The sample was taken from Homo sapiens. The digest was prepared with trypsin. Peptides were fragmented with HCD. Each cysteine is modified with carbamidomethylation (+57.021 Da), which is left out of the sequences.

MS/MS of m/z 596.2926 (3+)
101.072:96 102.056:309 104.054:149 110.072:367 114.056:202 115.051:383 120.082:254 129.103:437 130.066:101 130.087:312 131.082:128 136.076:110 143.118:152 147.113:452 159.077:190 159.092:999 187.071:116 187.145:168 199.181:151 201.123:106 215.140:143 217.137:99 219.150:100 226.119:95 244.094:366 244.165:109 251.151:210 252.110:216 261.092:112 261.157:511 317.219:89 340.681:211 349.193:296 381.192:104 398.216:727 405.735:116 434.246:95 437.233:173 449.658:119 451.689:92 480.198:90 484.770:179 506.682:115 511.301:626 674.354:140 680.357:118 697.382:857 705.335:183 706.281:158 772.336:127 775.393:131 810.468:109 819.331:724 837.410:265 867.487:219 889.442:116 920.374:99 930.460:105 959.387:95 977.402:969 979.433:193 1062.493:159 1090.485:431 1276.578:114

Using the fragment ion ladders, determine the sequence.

The precursor has m/z 596.2926 and charge 3+, which gives a neutral mass of 1785.856 Da.

y ladder, read from the C-terminal end, beginning with water plus a proton (19.018):
y1 147.113: +128.095 = K
y2 261.157: +114.044 = N
y3 398.216: +137.059 = H
y4 511.301: +113.085 = L/I
y5 697.382: +186.081 = W
y6 810.468: +113.086 = L/I
y7 867.487: +57.019 = G
From the final y ion to the full peptide (MH+): 919.38 = a gap of unknown composition

b ions, from the N-terminus, starting at a proton (1.007):
b1 114.056: +113.049 = A with the terminal +42.01
b? 819.331: +705.275 = a gap of unknown composition
b? 920.374: +101.043 = T
b? 977.402: +57.028 = G
b? 1090.485: +113.083 = L/I
b? 1276.578: +186.093 = W

So far the sequence reads [+42.0106]-A[705.275]TGLWLHNK, with masses in place of the unread parts. Read L as L or I.

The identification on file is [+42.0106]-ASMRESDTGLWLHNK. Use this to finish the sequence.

SMRESD weighs 705.275, for the gap of 705.275.
Calculated mass 1785.847 Da; observed 1785.856 Da.

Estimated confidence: 99%
Marked peaks:
immonium E	102.056
immonium M	104.054
immonium H	110.072
b1	114.056
y1-H2O	129.103
y1-NH3	130.087
y2++	131.082
y1	147.113
int. TG	159.077
immonium W	159.092
int. LH	251.151
int. HN	252.110
y2	261.157
y5-NH3++	340.681
y5++	349.193
y3-NH3	381.192
y3	398.216
y6++	405.735
y7++	434.246
int. WLH	437.233
b8-H2O++	451.689
b9-H2O++	480.198
y8++	484.770
y4	511.301
y5-NH3	680.357
y5	697.382
y6	810.468
b7	819.331
y14++	837.410
y7	867.487
b8	920.374
b9-H2O	959.387
b9	977.402
a10	1062.493
b10	1090.485
b11	1276.578